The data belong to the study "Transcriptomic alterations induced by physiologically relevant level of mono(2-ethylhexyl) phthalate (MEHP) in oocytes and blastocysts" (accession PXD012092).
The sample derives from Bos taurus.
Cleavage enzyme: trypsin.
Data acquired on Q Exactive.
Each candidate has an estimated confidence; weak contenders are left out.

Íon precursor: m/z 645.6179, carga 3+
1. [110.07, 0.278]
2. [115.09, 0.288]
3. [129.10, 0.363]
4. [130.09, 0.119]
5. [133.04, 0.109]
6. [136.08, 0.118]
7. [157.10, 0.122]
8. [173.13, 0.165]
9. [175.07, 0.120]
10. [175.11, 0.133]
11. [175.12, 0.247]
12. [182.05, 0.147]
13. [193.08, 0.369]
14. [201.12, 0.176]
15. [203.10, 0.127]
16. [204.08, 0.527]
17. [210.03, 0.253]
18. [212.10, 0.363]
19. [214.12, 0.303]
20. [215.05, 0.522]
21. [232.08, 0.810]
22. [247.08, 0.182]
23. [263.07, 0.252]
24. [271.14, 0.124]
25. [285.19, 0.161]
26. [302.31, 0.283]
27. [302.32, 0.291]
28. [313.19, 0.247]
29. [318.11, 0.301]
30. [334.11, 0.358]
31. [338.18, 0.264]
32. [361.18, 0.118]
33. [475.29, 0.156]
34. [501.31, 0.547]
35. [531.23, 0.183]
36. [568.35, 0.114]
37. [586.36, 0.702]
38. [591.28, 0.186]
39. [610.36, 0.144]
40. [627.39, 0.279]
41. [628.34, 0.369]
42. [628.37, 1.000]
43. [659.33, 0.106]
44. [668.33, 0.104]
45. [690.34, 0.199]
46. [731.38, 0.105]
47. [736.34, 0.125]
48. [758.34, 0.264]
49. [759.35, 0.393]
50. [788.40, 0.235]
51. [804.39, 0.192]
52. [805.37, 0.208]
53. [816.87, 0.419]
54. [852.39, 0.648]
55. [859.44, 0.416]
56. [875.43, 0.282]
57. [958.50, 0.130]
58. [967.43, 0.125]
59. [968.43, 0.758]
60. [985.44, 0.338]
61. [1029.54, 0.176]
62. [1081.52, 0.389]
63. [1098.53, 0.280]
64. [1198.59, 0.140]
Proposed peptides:
#1 AC(+57.02)ADGGANHLYDVTEGER | 0.99
Mods: carbamidomethylation on C2 | Formula: C78H119N25O31S | Protein match: Thiamine pyrophosphokinase 1 (TPK1, Q5E9T4) | Taxon: Bos taurus | Stretches of unproven order: A1-C2, G5-H9, T14-E15, G16-E17
Peak identities:
| m/z | ion |
|---|---|
| 175.12 | y1 +R |
| 361.18 | y3 +GE |
| 591.28 | y5 +TE |
| 690.34 | y6 +V |
| 805.37 | y7 +D |
| 968.43 | y8 +Y |
| 1081.52 | y9 +L |
| 759.35 | y14++ |
| 816.87 | y15++ +D |
| 852.39 | y16++ +A |
| 232.08 | b2 +AC(+57.02) |
| 204.08 | a2 |
| 110.07 | H immonium |
| 133.04 | C(cam) immonium |
| 136.08 | Y immonium |